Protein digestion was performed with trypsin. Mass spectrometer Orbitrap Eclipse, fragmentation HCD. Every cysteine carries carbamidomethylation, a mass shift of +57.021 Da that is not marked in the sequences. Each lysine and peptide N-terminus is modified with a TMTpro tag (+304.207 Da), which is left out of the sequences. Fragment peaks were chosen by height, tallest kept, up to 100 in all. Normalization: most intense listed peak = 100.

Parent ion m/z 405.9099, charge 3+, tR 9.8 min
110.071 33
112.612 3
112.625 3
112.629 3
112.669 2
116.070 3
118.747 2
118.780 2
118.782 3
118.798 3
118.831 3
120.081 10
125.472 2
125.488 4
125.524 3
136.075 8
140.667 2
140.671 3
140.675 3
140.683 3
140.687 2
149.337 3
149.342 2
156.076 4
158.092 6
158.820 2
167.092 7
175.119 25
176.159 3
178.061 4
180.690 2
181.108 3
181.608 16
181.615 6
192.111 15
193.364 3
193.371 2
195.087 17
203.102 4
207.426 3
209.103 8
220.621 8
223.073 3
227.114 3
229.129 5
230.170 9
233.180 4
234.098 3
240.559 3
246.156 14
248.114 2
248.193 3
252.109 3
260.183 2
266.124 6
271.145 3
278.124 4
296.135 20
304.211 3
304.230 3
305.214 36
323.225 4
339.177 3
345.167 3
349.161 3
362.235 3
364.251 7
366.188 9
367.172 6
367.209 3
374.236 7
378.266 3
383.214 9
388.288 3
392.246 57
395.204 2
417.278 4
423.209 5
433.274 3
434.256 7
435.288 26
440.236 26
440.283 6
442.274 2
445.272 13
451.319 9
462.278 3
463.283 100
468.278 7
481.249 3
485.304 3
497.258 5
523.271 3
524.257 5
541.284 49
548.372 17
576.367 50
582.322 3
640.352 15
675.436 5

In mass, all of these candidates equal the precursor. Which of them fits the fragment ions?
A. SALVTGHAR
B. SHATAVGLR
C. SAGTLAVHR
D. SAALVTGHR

Answer: A (SALVTGHAR). Ion types: b and y; matched: 13 for A, 2 for B, 3 for C and 3 for D.

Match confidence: 99%
Fragment ions:
mz,ion
175.119,y1
246.156,y2
383.214,y3
192.111,y3^2
440.236,y4
220.621,y4^2
541.284,y5
271.145,y5^2
640.352,y6
392.246,b1
463.283,b2
576.367,b3
675.436,b4
158.092,y1-NH3
229.129,y2-NH3
366.188,y3-NH3
423.209,y4-NH3
523.271,y5-H2O
524.257,y5-NH3
445.272,b2-H2O
364.251,a1
435.288,a2
548.372,a3
167.092,internal GH-CO
181.108,internal HA-CO
195.087,internal GH
209.103,internal HA
266.124,internal GHA
278.124,internal TGH-H2O
296.135,internal TGH
367.172,internal TGHA
395.204,internal VTGH
110.071,imm H
305.214,tag ion